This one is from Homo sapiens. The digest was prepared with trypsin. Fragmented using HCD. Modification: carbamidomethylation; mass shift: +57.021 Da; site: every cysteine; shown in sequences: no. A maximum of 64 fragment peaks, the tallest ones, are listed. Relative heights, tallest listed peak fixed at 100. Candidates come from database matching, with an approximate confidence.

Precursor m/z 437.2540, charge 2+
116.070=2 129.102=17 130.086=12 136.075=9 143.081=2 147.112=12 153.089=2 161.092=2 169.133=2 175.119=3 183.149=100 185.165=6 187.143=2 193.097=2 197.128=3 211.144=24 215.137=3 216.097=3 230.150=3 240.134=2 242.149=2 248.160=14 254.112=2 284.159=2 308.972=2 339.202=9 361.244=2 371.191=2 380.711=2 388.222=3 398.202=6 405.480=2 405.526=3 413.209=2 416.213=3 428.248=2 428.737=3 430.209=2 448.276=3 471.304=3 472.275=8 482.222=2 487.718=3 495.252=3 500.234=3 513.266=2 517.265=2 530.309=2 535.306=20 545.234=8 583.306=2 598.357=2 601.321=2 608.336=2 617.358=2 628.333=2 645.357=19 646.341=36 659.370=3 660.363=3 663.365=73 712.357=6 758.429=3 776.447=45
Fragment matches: 183.149 (a2), 663.365 (y6), 776.447 (y7), 646.341 (y6-17), 211.144 (b2), 535.306 (y5), 645.357 (y6-18), 129.102 (y1-18), 248.160 (y2), 147.112 (y1), 130.086 (y1-17), 339.202 (b3), 216.097 (int QS), 448.276 (y4), 416.213 (int IQSS), 428.737 (precursor-17^2), 230.150 (y2-18), 495.252 (b5-18), 197.128 (int LT-18), 215.137 (int LT), 608.336 (b6-18), 242.149 (int IQ), 428.248 (precursor-18^2), 187.143 (int LT-28), 361.244 (y3), 513.266 (b5)
Best candidate: PIQSSLTK (near certain)
PTMs: none | Chemical formula: C38H68N10O13 | Protein: Protein cramped-like (CRAMP1, Q96RY5) | Position in protein: 924-931 | Species: Homo sapiens